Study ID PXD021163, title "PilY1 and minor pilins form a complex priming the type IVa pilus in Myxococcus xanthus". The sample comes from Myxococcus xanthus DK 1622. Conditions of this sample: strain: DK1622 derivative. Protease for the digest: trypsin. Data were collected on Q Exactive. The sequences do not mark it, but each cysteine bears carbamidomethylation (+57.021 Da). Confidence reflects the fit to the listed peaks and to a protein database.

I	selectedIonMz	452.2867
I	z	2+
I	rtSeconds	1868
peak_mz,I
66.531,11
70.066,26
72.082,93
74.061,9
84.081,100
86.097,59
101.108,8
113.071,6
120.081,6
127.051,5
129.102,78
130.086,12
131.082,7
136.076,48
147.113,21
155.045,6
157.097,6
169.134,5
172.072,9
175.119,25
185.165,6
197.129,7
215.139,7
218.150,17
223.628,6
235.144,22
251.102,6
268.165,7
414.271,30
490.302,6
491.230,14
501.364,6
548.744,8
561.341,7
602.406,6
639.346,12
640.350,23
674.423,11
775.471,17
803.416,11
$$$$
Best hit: KTLFPVAK (0.99)
Modifications: none | Calculated mass: 902.5589 Da | Error: -0.1 ppm | Matched intensity: 68% | Bonds covered: 6 of 7 | Protein match: Small ribosomal subunit protein bS6 (rpsF, Q1D291) | Location: 56-63 | Organism: Myxococcus xanthus
Fragment matches:
147.113,y1
218.150,y2
414.271,y4
561.341,y5
674.423,y6
775.471,y7
490.302,b4
129.102,y1-H2O
130.086,y1-NH3
101.108,a1
169.134,internal-PV-CO
197.129,internal-PV
215.139,internal-TL
268.165,internal-PVA
70.066,immonium P
72.082,immonium V
74.061,immonium T
84.081,immonium K-NH3
86.097,immonium L/I
120.081,immonium F